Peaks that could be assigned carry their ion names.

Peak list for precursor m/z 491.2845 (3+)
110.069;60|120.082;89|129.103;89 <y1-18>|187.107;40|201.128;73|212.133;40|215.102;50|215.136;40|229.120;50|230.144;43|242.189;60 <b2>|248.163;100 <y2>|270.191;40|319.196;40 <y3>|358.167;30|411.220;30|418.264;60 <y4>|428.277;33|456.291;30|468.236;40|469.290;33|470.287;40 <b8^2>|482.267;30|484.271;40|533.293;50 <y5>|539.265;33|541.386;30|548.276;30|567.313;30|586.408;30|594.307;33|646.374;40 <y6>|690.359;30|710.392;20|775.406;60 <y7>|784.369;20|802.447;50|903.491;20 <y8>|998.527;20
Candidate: LKLDVQELDVATK (confident)
Formula: C65H114N16O22; Theoretical neutral mass: 1470.8294 Da; Share of listed intensity explained: 33%; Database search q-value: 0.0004; Protein: Coiled-coil domain-containing protein 40 (Ccdc40, Q8BI79); Residues: 356-368; Protein's organism: Mus musculus; Measured neutral mass: 1470.832 Da; Residues the ladder does not order: L1-K2, L3-V5, T12-K13

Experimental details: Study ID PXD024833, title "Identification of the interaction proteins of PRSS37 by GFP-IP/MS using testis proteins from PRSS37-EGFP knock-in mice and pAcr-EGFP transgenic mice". Species: Mus musculus. Testis lysates immunoprecipitated with anti-GFP mAb magnetic beads; SDS elution, TCA precipitation, reduction/alkylation, trypsin digestion; nanoLC C18 90 min gradient on TripleTOF 5600, IDA mode. Sample conditions: material: testis; genotype: pAcr-EGFP transgenic; extract: anti-GFP immunoprecipitation. Digestion was done with trypsin. What were the spectra measured on? TripleTOF 5600.